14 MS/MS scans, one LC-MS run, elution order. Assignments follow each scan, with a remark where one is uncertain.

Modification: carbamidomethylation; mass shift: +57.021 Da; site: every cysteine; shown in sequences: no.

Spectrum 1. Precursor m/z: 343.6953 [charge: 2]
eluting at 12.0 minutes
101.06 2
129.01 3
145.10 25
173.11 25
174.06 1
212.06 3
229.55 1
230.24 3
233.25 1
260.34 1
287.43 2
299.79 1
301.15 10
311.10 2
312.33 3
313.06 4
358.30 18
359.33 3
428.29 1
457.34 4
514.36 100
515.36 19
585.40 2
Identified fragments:
514.36 → y5
173.11 → b2
145.10 → a2
515.36 → y5 isotope
358.30 → y3
301.15 → a4
457.34 → y4
359.33 → y3 isotope
212.06 → b3-H2O
230.24 → b3
585.40 → y6
Peptide call: TAGVPNK
Assignment confidence: confident
Could also be: nothing close
Elemental formula: C29H51N9O10
Backbone bonds with an ion: 4 of 6
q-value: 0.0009

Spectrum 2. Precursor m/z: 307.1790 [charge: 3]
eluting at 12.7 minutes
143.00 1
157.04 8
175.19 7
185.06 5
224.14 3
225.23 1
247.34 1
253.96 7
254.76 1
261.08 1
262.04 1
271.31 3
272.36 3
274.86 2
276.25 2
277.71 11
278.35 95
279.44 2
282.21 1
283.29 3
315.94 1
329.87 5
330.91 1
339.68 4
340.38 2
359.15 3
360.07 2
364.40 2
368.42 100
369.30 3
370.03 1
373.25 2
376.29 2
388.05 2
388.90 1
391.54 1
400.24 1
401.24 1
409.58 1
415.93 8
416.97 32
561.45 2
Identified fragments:
368.42 → y6++
278.35 → y7+++
416.97 → y7++
175.19 → y1
185.06 → b2
339.68 → y5++
283.29 → y4++
224.14 → b3-H2O
Peptide call: SPGLPRHR
Assignment confidence: confident
Could also be: nothing close
Elemental formula: C39H66N16O10
Backbone bonds with an ion: 5 of 7
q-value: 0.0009

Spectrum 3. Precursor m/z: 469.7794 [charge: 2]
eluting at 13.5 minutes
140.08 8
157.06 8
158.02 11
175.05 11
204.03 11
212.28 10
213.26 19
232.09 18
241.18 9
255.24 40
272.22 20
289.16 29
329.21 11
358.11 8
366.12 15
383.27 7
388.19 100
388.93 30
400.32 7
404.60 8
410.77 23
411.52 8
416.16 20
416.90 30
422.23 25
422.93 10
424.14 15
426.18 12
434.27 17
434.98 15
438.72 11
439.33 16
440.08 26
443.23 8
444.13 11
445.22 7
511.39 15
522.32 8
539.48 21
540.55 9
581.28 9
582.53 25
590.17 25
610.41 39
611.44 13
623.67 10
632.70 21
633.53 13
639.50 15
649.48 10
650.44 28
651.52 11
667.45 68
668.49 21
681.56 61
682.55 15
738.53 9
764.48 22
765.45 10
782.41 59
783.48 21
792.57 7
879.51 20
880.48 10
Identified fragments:
667.45 → b6
681.56 → y6
782.41 → y7
610.41 → y5
650.44 → b6-NH3
764.48 → b7
539.48 → b5
783.48 → y7 isotope
668.49 → b6 isotope
272.22 → y2
682.55 → y6 isotope
611.44 → y5 isotope
175.05 → y1
329.21 → b3
651.52 → b6-NH3 isotope
649.48 → b6-H2O
241.18 → b2-NH3
540.55 → b5 isotope
522.32 → b5-NH3
400.32 → y3
Peptide call: RTAPIQPR
Assignment confidence: confident
Could also be: nothing close
Elemental formula: C40H71N15O11
Backbone bonds with an ion: 6 of 7
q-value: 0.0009

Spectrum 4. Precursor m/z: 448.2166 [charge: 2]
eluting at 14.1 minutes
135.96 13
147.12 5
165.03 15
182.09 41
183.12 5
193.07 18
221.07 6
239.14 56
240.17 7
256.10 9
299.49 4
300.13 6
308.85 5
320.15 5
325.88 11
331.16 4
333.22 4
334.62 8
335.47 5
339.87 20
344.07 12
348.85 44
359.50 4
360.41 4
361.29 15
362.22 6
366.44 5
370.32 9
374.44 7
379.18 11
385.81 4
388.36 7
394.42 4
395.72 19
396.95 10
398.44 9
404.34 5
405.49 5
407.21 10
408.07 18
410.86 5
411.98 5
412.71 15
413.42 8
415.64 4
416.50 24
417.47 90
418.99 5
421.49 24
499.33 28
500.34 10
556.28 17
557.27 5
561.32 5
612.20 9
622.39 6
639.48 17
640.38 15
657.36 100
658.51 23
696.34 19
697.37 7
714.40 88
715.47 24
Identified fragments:
657.36 → b7
714.40 → b8
239.14 → y2
182.09 → y1
499.33 → b5
715.47 → b8 isotope
658.51 → b7 isotope
696.34 → b8-H2O
556.28 → b6
135.96 → immonium Y
379.18 → y4-H2O
500.34 → b5 isotope
370.32 → b4
256.10 → b2
221.07 → y2-H2O
557.27 → b6 isotope
Peptide call: VRGGEGTGY
Assignment confidence: confident
Could also be: nothing close
Elemental formula: C37H58N12O14
Backbone bonds with an ion: 6 of 8
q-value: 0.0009

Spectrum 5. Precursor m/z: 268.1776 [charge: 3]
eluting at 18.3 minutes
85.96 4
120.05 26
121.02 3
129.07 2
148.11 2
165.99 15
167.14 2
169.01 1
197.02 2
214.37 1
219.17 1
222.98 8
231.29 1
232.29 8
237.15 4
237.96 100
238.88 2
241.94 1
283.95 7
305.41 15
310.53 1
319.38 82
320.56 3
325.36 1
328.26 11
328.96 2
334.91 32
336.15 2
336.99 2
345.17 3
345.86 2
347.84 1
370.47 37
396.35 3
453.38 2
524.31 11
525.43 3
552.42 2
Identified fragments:
319.38 → b6++
370.47 → b3
120.05 → immonium F
165.99 → y1
283.95 → b5++
237.15 → y2
345.17 → y6++
148.11 → y1-H2O
Peptide call: LKKPVAF
Assignment confidence: confident
Could also be: nothing close
Elemental formula: C40H67N9O8
Backbone bonds with an ion: 4 of 6
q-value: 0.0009

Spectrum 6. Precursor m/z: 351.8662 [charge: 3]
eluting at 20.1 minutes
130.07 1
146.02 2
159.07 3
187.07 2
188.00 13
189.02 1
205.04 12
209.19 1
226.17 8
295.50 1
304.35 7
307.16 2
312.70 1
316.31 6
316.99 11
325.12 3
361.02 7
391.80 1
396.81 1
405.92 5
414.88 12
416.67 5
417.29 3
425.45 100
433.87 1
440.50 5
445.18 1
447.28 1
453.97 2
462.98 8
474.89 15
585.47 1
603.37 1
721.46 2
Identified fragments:
425.45 → b7++
188.00 → y1-NH3
205.04 → y1
414.88 → y6++
462.98 → y7++
361.02 → b6++
304.35 → b5++
316.31 → y2-H2O
405.92 → y6-H2O++
159.07 → immonium W
Peptide call: KPPQRLEW
Assignment confidence: confident
Could also be: nothing close
Elemental formula: C49H76N14O12
Backbone bonds with an ion: 5 of 7
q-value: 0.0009

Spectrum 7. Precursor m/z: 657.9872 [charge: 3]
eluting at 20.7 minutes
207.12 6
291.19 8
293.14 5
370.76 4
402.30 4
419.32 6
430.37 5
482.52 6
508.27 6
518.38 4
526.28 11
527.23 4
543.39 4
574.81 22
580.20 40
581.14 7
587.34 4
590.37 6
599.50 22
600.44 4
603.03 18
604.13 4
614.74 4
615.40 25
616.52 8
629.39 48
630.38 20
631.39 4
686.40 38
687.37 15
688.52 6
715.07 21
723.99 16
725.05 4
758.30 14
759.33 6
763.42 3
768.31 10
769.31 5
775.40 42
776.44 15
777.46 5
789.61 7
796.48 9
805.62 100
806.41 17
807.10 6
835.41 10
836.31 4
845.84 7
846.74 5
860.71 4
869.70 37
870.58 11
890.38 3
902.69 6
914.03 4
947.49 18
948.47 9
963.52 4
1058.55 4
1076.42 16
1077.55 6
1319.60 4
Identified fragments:
805.62 → b14++
580.20 → b15+++
869.70 → b15++
768.31 → b13-NH3++ or b13-H2O++
796.48 → b14-H2O++
419.32 → y4
402.30 → y4-NH3
763.42 → b6
Peptide call: VKPYDCPECGKAFGKSK via the M+1 peak
Assignment confidence: fairly confident
Could also be: nothing close
Elemental formula: C86H135N23O26S2
Backbone bonds with an ion: 4 of 16

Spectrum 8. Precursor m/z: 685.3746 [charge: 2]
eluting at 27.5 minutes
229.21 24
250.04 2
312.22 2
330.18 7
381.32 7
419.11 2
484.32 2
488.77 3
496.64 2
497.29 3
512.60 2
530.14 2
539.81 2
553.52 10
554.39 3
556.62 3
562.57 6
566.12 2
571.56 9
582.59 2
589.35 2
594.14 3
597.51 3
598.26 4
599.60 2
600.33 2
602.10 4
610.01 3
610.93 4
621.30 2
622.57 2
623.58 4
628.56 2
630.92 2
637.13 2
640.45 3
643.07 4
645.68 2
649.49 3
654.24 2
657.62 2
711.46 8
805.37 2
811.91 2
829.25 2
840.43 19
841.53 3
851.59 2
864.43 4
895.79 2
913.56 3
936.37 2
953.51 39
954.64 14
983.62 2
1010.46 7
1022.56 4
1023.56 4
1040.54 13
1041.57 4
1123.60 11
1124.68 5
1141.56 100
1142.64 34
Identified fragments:
1141.56 → b10
953.51 → b8
1142.64 → b10 isotope
229.21 → y2
840.43 → b7
954.64 → b8 isotope
1040.54 → b9
1123.60 → b10-H2O
571.56 → b10++
711.46 → b6
330.18 → y3
1022.56 → b9-H2O
1041.57 → b9 isotope
598.26 → b5
841.53 → b7 isotope
484.32 → b4
Peptide call: VNRNNLELSTPL
Assignment confidence: confident
Could also be: nothing close
Elemental formula: C58H100N18O20
Backbone bonds with an ion: 7 of 11
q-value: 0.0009

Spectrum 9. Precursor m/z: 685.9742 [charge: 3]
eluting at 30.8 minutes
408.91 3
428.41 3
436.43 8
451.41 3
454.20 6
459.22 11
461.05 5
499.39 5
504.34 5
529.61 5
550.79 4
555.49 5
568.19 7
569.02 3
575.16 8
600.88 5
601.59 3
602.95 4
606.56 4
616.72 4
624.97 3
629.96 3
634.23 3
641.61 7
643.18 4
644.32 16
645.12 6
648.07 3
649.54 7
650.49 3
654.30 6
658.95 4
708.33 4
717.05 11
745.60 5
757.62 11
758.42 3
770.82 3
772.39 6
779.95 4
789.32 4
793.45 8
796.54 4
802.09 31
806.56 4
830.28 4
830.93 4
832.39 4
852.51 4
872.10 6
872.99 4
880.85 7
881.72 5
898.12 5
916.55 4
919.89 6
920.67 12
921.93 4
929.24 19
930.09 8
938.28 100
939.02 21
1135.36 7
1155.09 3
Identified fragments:
938.28 → b18++
802.09 → b15++
929.24 → b18-H2O++
717.05 → b13++
454.20 → y4
772.39 → b7
499.39 → b5
Peptide call: DKLAACLEGNCAEGLGTNY
Assignment confidence: confident
Could also be: nothing close
Elemental formula: C84H134N24O32S2
Backbone bonds with an ion: 5 of 18
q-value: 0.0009

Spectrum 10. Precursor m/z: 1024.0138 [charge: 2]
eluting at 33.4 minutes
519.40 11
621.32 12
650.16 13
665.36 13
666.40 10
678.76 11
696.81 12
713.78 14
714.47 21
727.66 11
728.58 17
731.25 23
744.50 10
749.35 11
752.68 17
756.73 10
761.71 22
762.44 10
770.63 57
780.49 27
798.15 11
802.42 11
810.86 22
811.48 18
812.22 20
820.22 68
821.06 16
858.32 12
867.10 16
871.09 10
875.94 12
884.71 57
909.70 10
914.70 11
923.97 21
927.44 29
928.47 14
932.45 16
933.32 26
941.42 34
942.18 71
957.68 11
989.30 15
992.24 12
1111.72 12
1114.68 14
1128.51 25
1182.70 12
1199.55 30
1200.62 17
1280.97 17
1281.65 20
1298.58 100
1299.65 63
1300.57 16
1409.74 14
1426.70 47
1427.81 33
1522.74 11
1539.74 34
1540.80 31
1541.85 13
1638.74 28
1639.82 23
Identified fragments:
1298.58 → b12
820.22 → b15++
1299.65 → b12 isotope
884.71 → b16++
770.63 → b14++
1426.70 → b13
941.42 → b17++
1539.74 → b14
1427.81 → b13 isotope
1540.80 → b14 isotope
1199.55 → b11
927.44 → b8
1638.74 → b15
780.49 → b7
1128.51 → b10
1639.82 → b15 isotope
1281.65 → b12-NH3
1200.62 → b11 isotope
1409.74 → b13-NH3
928.47 → b8 isotope
665.36 → b6
621.32 → y5
749.35 → y6
1522.74 → b14-NH3
762.44 → b7-H2O
Peptide call: ALSKHQDFNSAVQLVENF
Assignment confidence: confident
Could also be: nothing close
Elemental formula: C91H139N25O29
Backbone bonds with an ion: 11 of 17
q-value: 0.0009

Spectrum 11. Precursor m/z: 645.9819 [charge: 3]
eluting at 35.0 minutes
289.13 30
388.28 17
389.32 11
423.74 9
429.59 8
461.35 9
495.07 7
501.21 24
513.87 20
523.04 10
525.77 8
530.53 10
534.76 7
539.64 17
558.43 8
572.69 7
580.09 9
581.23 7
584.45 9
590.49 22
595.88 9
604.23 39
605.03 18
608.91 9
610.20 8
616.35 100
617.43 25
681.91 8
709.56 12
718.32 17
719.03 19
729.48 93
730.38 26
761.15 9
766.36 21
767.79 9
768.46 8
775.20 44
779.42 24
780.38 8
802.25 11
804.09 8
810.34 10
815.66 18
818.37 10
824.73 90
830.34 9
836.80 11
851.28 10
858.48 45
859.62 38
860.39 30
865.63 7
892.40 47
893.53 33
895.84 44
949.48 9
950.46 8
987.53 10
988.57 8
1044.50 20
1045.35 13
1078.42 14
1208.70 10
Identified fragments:
616.35 → y6
729.48 → y7
824.73 → b14++
892.40 → b7
858.48 → y8
775.20 → b13++
895.84 → b16++
604.23 → b10++
893.53 → b7 isotope
289.13 → y3
730.38 → y7 isotope
617.43 → y6 isotope
501.21 → y5
779.42 → b6
513.87 → y10-H2O++
1044.50 → y10
539.64 → b9++
388.28 → y4
718.32 → b12++
1078.42 → b9
1045.35 → y10 isotope
987.53 → y9
523.04 → y10++
818.37 → y15++
761.15 → y14++
949.48 → b8
780.38 → b6 isotope
988.57 → y9 isotope
429.59 → y8++
Peptide call: YHDTDFLGEELDIVAAK
Assignment confidence: confident
Could also be: nothing close
Elemental formula: C87H130N20O30
Backbone bonds with an ion: 12 of 16
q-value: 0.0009

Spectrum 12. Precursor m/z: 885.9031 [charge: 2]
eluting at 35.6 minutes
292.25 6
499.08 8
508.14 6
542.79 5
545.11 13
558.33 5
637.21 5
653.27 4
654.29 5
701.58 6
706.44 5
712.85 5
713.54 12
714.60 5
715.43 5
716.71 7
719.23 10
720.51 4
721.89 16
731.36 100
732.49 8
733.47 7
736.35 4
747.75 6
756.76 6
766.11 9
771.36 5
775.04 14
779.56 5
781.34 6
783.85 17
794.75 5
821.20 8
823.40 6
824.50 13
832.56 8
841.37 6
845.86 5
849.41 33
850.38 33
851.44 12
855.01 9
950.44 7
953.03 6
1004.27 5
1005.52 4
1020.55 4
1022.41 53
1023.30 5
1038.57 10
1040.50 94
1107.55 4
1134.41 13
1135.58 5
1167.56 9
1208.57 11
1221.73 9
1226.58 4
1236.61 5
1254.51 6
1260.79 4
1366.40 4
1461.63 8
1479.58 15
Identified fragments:
731.36 → y7
1040.50 → b10
1022.41 → b10-H2O
849.41 → a9
1479.58 → b15
1208.57 → b12
1038.57 → y10
1167.56 → y11
1461.63 → b15-H2O
732.49 → y7 isotope
292.25 → y2
1254.51 → y12
715.43 → b7-H2O
1023.30 → b10-H2O isotope
1236.61 → y12-H2O
1020.55 → y10-H2O
Peptide call: VGTCVSEGSYPAGTLSW
Assignment confidence: fairly confident
Could also be: nothing close
Elemental formula: C77H115N19O27S
Backbone bonds with an ion: 6 of 16
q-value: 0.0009

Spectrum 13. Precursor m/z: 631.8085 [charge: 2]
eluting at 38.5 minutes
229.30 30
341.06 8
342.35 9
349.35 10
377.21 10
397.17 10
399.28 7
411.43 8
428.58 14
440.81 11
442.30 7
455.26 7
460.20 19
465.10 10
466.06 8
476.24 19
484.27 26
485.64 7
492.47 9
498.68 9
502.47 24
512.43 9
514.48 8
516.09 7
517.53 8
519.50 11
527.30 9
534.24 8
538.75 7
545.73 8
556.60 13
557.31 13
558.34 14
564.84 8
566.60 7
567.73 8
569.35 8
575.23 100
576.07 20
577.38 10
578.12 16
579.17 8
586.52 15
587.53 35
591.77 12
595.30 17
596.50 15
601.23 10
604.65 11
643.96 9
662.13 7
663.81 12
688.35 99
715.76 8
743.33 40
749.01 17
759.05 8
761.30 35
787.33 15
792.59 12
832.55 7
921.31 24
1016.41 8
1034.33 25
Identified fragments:
575.23 → b5
688.35 → y6
743.33 → b7-H2O
761.30 → b7
229.30 → y2
484.27 → y4-H2O
1034.33 → b9
921.31 → b8
502.47 → y4
576.07 → b5 isotope
476.24 → b4
787.33 → y7
557.31 → b5-H2O
601.23 → y5
377.21 → b3
342.35 → y3
1016.41 → b9-H2O
662.13 → b6
Peptide call: SCEVVSVCLPL
Assignment confidence: confident
Could also be: nothing close
Elemental formula: C53H91N13O18S2
Backbone bonds with an ion: 7 of 10
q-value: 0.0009

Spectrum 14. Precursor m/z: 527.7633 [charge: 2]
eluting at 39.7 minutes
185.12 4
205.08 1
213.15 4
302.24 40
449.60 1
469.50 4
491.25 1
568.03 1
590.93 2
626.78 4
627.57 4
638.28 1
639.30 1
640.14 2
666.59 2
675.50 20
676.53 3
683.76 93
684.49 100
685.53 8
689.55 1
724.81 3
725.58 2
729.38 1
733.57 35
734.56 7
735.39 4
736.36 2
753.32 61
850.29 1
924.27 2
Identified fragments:
753.32 → b7
302.24 → y2
205.08 → y1
Peptide call: APDLQDLPW
Assignment confidence: tentative
Could also be: nothing close

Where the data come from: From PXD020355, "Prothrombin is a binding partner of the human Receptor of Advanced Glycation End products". Sampled organism(s): Homo sapiens. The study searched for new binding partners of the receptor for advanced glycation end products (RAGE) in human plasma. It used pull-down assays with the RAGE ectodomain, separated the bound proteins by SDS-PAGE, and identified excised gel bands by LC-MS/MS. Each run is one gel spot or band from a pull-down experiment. Pull-down from human plasma with the RAGE ectodomain, SDS-PAGE, in-gel reduction/alkylation, sequential trypsin then chymotrypsin digestion; nanoLC on a C18 PepMap column, LTQ-Orbitrap XL, positive ESI, DDA with top-9 CID. Experimental condition: material: plasma; extract: pull-down eluate, SDS-PAGE gel band, trypsin and chymotrypsin in-gel digest; fraction: gel spot 36. Proteins were digested with trypsin. Which fragmentation method? CID. Fragment masses are of low resolution, good to about 0.5 m/z.